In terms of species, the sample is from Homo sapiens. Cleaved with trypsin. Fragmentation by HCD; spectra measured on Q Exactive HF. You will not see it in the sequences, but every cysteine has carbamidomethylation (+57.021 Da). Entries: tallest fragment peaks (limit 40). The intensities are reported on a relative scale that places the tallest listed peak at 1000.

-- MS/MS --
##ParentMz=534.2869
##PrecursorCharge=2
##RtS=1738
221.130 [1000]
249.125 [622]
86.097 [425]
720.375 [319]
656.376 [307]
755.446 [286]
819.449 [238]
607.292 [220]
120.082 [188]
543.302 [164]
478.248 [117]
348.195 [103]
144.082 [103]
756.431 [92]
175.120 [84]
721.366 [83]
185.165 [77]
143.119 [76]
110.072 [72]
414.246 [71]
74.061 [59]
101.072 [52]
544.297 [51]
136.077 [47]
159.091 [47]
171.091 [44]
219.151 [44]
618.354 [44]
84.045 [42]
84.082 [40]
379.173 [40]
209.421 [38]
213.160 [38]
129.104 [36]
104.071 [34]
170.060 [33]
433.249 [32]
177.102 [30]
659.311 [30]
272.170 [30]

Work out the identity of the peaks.
y1 +R = 175.120, y3 +M[+15.9949]G = 379.173, y4 +V = 478.248, y5 +E = 607.292, y6 +L = 720.375, y7 +V = 819.449, b2 +TF = 249.125, b3 +V = 348.195, y4-CH4SO = 414.246, y6-CH4SO = 656.376, y7-CH4SO = 755.446, a1 = 74.061, a2 = 221.130, internal VL-CO = 185.165, internal VL = 213.160, Imm-E-H2O = 84.045, Imm-L/I = 86.097, Imm-F = 120.082

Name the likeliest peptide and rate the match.
TFVLEVM[+15.9949]GR
Probability: 0.99
Lower-ranked matches: none in contention

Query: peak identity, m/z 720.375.
The peak at m/z 720.375 is y6: the last 6 residues (LEVMGR), charge 1+.

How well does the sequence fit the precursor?
Against the calculated m/z of 534.2813, the error is +10.4 ppm.